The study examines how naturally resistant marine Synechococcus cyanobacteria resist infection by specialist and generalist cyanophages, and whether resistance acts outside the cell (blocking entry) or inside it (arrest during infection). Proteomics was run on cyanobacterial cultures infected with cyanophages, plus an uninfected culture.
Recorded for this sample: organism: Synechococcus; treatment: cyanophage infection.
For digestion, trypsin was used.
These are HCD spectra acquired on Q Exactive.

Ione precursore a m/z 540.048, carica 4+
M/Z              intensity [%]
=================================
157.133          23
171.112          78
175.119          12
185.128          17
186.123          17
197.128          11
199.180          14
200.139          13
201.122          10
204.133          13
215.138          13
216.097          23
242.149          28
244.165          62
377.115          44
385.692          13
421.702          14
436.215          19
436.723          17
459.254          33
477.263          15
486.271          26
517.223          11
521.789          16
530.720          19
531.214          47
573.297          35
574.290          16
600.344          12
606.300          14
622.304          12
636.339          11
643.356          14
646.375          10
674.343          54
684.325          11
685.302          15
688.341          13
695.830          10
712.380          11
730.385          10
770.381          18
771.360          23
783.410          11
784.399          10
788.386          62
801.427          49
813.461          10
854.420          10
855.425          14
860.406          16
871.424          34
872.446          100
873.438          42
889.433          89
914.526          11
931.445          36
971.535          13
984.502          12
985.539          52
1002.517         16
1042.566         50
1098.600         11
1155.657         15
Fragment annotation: 157.133 int. AI-CO, 171.112 b2, 185.128 int. AI, 197.128 int. IT-H2O, 215.138 int. IT, 216.097 int. TN, 242.149 b3, 244.165 y2, 385.692 y7-H2O 2+, 436.215 y8-H2O 2+, 459.254 y4, 477.263 b10-H2O 2+, 486.271 b5, 521.789 b11 2+, 573.297 y5, 674.343 y6, 770.381 y7-H2O, 771.360 y7-NH3, 788.386 y7, 813.461 b8, 871.424 y8-H2O, 889.433 y8, 971.535 b10, 984.502 y9-H2O, 1002.517 y9, 1042.566 b11, 1155.657 b12
Ranked matches:
- AVAIMK[+57.0215]AASAALITNTNSQPK (prob. 0.55)
- AVAIM[+57.0215]KAASAALITNTNSQPK (prob. 0.15)
Observed mass: 2156.163 Da